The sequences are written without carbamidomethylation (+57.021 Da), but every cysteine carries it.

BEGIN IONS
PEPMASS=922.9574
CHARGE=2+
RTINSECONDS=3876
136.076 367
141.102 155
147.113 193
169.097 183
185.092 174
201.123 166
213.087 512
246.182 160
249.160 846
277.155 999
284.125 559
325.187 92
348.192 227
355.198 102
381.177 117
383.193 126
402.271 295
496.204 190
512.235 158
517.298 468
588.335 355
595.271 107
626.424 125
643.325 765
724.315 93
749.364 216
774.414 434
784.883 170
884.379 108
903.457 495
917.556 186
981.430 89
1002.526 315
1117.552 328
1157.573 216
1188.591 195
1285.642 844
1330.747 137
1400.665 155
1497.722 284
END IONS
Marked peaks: {"y1+": 147.113, "y2+": 246.182, "y4+": 402.271, "y5+": 517.298, "y6+": 588.335, "y7+": 774.414, "y8+": 903.457, "y9+": 1002.526, "y10+": 1117.552, "y11+": 1188.591, "y12+": 1285.642, "y12++": 643.325, "y13+": 1400.665, "y14+": 1497.722, "y14++": 749.364, "y15++": 784.883, "b2+": 277.155, "b3+": 348.192, "a2+": 249.160, "int(AP-CO)": 141.102, "int(AP)": 169.097, "int(PD-CO)": 185.092, "int(PD)": 213.087, "int(APD)": 284.125, "int(APDP)": 381.177, "int(PADV)": 383.193, "int(PDPAD)": 496.204, "int(PADVE)": 512.235, "int(PDPADV)": 595.271, "Imm-Y": 136.076}
Best candidate: LYAPDPADVEWAN[Deamidated]GVVK
Chance of being right: 99%
Runners-up: none found
Share of listed intensity explained: 89%
Backbone bonds with an ion: 14 of 16
Species: Dehalobacter restrictus

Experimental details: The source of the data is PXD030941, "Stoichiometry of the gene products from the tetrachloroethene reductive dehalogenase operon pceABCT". Organism of origin: Dehalobacter restrictus. Proteolytic enzyme: trypsin. Fragmentation: HCD; instrument: Orbitrap Exploris 480.